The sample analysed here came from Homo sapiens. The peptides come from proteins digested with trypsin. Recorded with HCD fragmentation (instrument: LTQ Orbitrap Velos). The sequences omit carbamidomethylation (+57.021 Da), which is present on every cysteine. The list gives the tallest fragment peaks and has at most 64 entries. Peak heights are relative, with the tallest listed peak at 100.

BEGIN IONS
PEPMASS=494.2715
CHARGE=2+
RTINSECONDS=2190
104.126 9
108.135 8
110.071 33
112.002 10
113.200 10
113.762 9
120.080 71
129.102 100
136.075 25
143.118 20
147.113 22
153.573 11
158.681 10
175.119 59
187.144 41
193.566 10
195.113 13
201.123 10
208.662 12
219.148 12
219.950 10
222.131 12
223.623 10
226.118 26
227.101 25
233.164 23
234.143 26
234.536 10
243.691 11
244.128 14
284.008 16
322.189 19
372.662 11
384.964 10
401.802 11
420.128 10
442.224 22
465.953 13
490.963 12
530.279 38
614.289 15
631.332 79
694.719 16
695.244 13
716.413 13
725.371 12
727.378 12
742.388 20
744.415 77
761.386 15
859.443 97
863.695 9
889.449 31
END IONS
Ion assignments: 175.119 -> y1, 322.189 -> y2, 530.279 -> y4, 631.332 -> y5, 744.415 -> y6, 859.443 -> y7, 244.128 -> b2, 442.224 -> y3-NH3, 226.118 -> b2-H2O, 227.101 -> b2-NH3, 110.071 -> imm H, 120.080 -> imm F
Likeliest peptide: KDLTAHFR - 0.99
Modified residues: none; Formula: C44H70N14O12; Theoretical neutral mass: 986.5298 Da; Mass error: -1.3 ppm; Share of listed intensity explained: 45%; Cleavages seen: 6 of 7; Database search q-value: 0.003; Source protein: Caspase-7 (CASP7, P55210); Neutral mass: 986.528 Da; Peptide ends: one end was not made by the enzyme; Order not shown by the fragments: A5-H6